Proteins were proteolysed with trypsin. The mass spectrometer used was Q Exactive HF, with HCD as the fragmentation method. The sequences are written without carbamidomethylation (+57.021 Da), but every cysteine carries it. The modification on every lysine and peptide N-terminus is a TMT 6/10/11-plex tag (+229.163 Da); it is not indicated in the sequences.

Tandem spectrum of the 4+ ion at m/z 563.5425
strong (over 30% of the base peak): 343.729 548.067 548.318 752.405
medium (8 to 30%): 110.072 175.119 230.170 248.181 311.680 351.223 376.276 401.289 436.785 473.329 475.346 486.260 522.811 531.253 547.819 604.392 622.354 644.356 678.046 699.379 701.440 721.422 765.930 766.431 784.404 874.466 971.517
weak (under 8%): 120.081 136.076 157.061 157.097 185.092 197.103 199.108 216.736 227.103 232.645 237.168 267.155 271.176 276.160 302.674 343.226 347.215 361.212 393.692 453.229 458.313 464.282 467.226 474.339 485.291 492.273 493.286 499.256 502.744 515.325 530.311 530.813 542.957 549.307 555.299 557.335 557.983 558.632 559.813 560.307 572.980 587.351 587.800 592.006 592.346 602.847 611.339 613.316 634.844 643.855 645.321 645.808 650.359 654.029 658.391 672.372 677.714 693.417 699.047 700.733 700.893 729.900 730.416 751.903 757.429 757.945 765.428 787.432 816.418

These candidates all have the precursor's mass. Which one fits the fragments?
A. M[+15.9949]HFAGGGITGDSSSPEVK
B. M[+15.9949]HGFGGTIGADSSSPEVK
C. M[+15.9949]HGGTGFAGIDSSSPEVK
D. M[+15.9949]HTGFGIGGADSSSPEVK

(C)

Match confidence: 95%
Peak assignments: 110.072: imm(H) | 120.081: imm(F) | 230.170: cleaved tag | 351.223: y4^2+ | 376.276: y1 | 393.692: b6^2+ | 458.313: y2-NH3 | 467.226: b7^2+ | 475.346: y2 | 502.744: b8^2+ | 531.253: b9^2+ | 587.800: b10^2+ | 604.392: y3 | 701.440: y4